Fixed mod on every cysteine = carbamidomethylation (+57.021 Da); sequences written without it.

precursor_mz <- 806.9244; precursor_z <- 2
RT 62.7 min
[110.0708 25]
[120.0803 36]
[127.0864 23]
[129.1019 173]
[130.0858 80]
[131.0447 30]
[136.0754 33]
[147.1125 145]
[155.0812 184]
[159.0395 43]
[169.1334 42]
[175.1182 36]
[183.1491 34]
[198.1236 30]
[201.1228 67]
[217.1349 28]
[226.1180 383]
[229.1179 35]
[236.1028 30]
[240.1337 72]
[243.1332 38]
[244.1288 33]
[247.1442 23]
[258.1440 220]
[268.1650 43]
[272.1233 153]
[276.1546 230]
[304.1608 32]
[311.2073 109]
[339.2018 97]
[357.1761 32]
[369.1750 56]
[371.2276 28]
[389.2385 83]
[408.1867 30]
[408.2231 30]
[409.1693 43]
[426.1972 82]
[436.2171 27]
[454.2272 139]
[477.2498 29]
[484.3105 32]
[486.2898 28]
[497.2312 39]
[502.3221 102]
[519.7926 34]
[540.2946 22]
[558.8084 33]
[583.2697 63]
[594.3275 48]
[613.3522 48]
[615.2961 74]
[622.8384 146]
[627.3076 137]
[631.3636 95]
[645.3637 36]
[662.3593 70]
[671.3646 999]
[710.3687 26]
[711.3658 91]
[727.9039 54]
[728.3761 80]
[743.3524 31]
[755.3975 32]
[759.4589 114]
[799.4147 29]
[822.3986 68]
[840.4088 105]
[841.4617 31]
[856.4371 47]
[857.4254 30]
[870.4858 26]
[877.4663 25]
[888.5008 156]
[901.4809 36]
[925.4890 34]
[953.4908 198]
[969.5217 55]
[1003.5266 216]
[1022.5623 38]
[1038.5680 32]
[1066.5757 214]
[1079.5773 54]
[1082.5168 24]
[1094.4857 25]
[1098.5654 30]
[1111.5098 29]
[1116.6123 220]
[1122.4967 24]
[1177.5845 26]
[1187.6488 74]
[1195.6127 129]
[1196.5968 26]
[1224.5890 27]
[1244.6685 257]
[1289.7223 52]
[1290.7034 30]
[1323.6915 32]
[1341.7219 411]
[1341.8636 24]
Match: [Carbamyl]-DLPGALDEKELIEK, confident
Calculated monoisotopic mass: 1611.8356 Da
Mass error: -0.8 ppm
Cleavages seen: 13 of 13
Measured neutral mass: 1611.834 Da
Stretches of unproven order: none
Fragment annotation:
127.0864 → int(PG-CO)
129.1019 → y1-H2O+
130.0858 → y1-NH3+
131.0447 → a1+
147.1125 → y1+
155.0812 → int(PG)
159.0395 → b1+
201.1228 → int(LD-CO)
226.1180 → int(PGA)
229.1179 → int(LD)
243.1332 → int(EL)
244.1288 → a2+
258.1440 → y2-H2O+
268.1650 → int(LPG)
272.1233 → b2+
276.1546 → y2+
339.2018 → int(LPGA)
357.1761 → int(GALD)
369.1750 → b3+
371.2276 → y3-H2O+
389.2385 → y3+
408.1867 → b4-H2O+
426.1972 → b4+
454.2272 → int(PGALD)
484.3105 → y4-H2O+
497.2312 → b5+
502.3221 → y4+
558.8084 → y9++
583.2697 → int(PGALDE)
594.3275 → y10++
613.3522 → y5-H2O+
622.8384 → y11++
631.3636 → y5+
662.3593 → y12-H2O++
671.3646 → y12++
727.9039 → y13++
759.4589 → y6+
870.4858 → y7-H2O+
888.5008 → y7+
1003.5266 → y8+
1116.6123 → y9+
1187.6488 → y10+
1244.6685 → y11+
1341.7219 → y12+

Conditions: The sample was prepared from Homo sapiens. Experimental condition: clinical group: histologically normal; time: adult; material: spinal cord; extract: basic reversed-phase peptide fractionation; method: basic reversed-phase fractionation, LTQ Orbitrap Elite; fraction: 21. Digestion of the proteins employed trypsin. How were the ions fragmented? By HCD.